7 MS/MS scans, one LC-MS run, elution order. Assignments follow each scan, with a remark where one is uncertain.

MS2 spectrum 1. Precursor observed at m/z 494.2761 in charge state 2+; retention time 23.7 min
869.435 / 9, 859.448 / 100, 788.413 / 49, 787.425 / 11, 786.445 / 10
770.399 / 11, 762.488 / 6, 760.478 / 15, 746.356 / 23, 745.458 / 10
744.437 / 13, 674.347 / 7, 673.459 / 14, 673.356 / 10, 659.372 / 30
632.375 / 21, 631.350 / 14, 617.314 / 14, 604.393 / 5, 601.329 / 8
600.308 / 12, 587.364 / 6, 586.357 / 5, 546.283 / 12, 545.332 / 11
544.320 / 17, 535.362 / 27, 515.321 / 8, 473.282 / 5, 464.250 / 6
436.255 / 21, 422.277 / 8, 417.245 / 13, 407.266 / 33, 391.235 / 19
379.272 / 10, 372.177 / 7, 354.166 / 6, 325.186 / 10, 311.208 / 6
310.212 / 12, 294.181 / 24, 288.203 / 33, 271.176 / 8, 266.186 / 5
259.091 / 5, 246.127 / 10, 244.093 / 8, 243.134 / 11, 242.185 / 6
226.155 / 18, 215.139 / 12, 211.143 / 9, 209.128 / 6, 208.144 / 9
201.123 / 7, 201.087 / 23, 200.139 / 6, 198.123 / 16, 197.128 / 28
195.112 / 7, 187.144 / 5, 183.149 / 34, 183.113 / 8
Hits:
1. KAELEELR | almost certain
Monoisotopic mass: 986.5397 Da
Error: -2.0 ppm
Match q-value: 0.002
Protein's organism: Leishmania mexicana
Observed mass: 986.538 Da
Fragment assignments:
  288.203 y2
  417.245 y3
  546.283 y4
  659.372 y5
  788.413 y6
  859.448 y7
  200.139 b2
  271.176 y2-NH3
  770.399 y6-H2O
  183.113 b2-NH3
  354.166 internal ELE-H2O
  372.177 internal ELE

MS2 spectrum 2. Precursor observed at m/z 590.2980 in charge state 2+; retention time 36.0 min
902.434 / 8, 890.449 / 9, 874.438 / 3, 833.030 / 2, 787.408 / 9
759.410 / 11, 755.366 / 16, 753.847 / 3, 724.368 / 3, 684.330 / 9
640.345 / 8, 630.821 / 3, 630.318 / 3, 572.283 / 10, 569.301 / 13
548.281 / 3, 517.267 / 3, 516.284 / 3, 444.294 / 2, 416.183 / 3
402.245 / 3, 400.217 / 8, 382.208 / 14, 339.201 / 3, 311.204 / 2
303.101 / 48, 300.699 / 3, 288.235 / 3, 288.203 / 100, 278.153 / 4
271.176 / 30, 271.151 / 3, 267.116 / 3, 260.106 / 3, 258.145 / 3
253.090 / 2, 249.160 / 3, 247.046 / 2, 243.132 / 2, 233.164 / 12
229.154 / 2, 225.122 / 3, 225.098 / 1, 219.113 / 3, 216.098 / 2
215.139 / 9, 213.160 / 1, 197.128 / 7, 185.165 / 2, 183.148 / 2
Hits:
1. DPTRVDAFMK | about even
Observed mass: 1178.581 Da
Fragment assignments:
  278.153 y2
  569.301 b5
  684.330 b6
  755.366 b7
  902.434 b8
  874.438 a8

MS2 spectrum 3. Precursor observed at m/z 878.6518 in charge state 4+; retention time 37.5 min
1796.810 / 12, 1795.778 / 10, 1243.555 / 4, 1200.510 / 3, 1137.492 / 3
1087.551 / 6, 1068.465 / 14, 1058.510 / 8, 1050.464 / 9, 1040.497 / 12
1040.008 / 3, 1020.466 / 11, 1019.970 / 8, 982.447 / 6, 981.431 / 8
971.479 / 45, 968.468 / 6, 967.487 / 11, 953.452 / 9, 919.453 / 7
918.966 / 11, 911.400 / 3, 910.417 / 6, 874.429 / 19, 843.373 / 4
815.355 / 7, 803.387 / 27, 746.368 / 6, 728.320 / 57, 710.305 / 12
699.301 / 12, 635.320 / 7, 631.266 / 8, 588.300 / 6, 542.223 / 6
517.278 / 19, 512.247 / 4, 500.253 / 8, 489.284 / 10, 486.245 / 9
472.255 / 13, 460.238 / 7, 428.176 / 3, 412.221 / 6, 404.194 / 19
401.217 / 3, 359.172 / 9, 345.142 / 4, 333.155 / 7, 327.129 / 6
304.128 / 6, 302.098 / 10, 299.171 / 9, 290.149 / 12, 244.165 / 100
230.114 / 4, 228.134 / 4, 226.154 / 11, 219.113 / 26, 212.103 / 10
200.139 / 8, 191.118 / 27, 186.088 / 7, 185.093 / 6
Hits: unidentified
Observed mass: 3510.578 Da

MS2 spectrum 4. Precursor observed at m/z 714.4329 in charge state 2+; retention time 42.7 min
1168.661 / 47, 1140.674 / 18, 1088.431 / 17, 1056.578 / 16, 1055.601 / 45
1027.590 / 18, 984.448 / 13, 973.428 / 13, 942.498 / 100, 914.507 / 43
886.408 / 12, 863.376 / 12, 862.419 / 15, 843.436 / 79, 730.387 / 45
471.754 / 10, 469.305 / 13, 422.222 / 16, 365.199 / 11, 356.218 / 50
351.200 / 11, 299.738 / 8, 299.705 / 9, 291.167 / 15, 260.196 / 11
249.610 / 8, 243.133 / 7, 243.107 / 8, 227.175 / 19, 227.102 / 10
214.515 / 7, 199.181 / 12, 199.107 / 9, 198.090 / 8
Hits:
1. QRITTENVILIK | more likely than not
Observed mass: 1426.851 Da
Fragment assignments:
  260.196 y2
  365.199 b6^2
  843.436 b7
  422.222 b7^2
  942.498 b8
  471.754 b8^2
  1055.601 b9
  1168.661 b10
  914.507 a8
  1027.590 a9
  1140.674 a10
  199.181 internal IL-CO
  227.175 internal IL

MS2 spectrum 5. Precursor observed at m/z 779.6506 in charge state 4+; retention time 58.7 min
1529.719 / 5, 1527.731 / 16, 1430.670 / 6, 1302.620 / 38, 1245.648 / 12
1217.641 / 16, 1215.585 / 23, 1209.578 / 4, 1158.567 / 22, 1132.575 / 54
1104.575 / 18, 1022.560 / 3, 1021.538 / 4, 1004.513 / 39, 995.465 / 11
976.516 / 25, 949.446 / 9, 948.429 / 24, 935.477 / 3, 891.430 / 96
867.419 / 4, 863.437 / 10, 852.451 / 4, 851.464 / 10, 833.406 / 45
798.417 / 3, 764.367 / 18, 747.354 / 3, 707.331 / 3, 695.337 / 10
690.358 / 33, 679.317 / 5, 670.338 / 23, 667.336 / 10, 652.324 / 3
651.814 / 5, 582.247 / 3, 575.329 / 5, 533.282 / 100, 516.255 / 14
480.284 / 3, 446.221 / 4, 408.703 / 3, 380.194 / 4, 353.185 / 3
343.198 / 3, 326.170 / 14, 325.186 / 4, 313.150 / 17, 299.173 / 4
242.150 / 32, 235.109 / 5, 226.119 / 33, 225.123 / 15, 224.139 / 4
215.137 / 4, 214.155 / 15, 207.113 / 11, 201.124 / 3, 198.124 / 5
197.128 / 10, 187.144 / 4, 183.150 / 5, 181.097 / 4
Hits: no confident match
Observed mass: 3114.573 Da

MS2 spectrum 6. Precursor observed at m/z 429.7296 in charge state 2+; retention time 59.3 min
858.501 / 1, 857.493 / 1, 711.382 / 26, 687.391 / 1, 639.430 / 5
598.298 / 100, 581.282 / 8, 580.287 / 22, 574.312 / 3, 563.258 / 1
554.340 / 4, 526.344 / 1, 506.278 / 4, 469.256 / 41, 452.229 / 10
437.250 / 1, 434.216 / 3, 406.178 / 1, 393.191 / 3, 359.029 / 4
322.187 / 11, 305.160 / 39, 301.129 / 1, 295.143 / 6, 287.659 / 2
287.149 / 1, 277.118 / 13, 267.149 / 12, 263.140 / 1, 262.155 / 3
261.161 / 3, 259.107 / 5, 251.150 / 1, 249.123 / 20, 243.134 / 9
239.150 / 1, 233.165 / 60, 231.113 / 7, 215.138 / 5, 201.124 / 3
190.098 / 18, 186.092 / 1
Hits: none found
Observed mass: 857.445 Da

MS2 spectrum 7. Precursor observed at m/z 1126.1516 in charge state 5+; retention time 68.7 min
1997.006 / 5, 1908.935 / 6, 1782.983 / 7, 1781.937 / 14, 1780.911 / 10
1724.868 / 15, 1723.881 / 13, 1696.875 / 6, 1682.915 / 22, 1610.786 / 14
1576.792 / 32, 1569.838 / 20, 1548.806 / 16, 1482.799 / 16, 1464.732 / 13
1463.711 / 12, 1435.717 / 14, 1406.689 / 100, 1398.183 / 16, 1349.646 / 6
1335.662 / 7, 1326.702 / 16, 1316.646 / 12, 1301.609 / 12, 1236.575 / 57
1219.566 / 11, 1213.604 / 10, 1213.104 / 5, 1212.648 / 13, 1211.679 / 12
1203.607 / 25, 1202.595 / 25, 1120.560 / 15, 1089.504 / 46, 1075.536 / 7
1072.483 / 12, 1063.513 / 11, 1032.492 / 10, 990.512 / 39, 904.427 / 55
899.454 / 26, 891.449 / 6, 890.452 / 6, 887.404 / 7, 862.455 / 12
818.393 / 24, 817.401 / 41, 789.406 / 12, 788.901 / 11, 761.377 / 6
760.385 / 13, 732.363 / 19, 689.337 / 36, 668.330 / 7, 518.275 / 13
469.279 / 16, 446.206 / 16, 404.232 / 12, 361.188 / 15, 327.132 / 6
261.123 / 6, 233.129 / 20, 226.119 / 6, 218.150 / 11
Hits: none found
Observed mass: 5625.722 Da

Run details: Biological source: Leishmania mexicana MHOM/GT/2001/U1103. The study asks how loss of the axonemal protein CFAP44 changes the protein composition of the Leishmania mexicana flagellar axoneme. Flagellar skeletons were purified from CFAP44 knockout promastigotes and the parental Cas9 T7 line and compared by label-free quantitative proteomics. Conditions of this sample: strain: MHOM/GT/2001/U1103 Cas9 T7; material: flagellar skeletons (axonemes) of promastigotes; genotype: parental (Cas9 T7); extract: detergent- and salt-insoluble flagellar skeleton fraction. The proteins had been digested by trypsin. Instrument: Q Exactive (fragmentation by HCD).